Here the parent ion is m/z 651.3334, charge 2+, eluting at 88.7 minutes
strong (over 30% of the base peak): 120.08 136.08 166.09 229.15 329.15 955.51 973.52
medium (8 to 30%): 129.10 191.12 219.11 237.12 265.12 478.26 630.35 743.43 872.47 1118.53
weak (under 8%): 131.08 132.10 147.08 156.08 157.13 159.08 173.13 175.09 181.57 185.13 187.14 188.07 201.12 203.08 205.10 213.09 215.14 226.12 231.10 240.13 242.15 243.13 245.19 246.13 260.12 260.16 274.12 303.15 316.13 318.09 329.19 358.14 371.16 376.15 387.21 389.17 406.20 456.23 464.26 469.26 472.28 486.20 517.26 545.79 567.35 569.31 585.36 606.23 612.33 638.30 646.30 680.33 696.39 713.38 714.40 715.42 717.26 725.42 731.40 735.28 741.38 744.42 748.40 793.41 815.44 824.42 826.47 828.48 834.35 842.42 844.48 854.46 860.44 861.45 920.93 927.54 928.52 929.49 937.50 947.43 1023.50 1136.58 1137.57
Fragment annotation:
Imm-F: 120.08
a2: 131.08
Imm-Y: 136.08
b2: 159.08
y1: 166.09
int(TE-18): 213.09
int(IE-28): 215.14
int(TE): 231.10
int(TY-28): 237.12
int(IE): 243.13
b3: 260.12
int(TY): 265.12
y2: 329.15
b4-18: 371.16
b4: 389.17
int(TEKL): 472.28
b9-18^2: 478.26
b5: 517.26
b6-18: 612.33
b6: 630.35
b7-18: 725.42
b7: 743.43
a8: 844.48
b8-18: 854.46
b8: 872.47
b9-18: 955.51
b9: 973.52
b10: 1136.58
Top candidate: TGTEKLIETYF, probability 99%
PTMs: none
Error: -2.2 ppm
Share of listed intensity explained: 57%
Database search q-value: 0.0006
From protein: Myelin proteolipid protein (PLP1, P60201)
Protein positions: 41-51
Taxon: Homo sapiens
Order not shown by the fragments: T1-G2

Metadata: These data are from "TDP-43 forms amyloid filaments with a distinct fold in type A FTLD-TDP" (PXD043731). Material from Homo sapiens was analysed. Proteolytic enzyme: chymotrypsin. Data were collected with HCD fragmentation on Orbitrap Eclipse.